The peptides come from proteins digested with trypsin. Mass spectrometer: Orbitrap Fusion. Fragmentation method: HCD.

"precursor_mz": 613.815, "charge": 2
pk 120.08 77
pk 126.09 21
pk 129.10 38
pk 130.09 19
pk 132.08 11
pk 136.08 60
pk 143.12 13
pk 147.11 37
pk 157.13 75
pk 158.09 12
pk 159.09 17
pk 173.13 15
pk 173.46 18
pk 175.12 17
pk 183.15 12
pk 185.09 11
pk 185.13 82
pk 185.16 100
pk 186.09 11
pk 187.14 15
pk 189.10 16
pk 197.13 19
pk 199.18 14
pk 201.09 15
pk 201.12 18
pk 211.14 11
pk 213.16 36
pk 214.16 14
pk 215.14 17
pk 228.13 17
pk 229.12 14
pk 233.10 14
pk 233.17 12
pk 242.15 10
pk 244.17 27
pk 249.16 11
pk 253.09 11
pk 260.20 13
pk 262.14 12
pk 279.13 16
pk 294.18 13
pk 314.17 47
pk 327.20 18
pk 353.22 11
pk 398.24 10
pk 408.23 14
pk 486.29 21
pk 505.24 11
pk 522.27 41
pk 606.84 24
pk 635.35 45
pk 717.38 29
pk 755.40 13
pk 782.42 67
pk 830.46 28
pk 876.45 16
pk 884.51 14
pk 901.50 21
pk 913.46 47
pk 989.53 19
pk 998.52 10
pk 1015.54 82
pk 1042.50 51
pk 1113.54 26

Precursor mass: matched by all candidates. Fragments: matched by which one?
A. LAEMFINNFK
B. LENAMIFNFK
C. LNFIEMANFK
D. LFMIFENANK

Candidate A. Series b and y, matched ions: 11 for A, 4 for B, 5 for C and 2 for D.

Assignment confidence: very high
Marked peaks:
  120.08 F immonium
  129.10 y1-H2O
  130.09 y1-NH3
  147.11 y1
  157.13 a2
  185.13 b2
  294.18 y2
  314.17 b3
  408.23 y3
  505.24 y4-NH3
  522.27 y4
  635.35 y5
  782.42 y6
  913.46 y7
  1042.50 y8
  1113.54 y9